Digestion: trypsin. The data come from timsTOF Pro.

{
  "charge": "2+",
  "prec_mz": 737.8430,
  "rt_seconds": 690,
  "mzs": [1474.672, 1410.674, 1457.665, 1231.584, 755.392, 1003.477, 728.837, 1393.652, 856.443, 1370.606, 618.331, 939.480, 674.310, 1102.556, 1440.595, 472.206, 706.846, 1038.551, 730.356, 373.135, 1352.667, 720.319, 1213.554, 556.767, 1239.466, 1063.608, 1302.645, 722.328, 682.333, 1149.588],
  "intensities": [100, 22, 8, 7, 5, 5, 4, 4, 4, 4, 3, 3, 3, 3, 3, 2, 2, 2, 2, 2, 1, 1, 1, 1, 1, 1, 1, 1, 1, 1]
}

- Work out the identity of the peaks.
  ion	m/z
precursor+	1474.672
y10+	1231.584
y6+	755.392
y8+	1003.477
precursor-H2O++	728.837
y7+	856.443
y5+	618.331
y8-CH4SO+	939.480
y9+	1102.556
b4+	472.206
y9-CH4SO+	1038.551
b3+	373.135

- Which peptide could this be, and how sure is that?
  NEEVM(ox)THSGLWR [very high, 99%]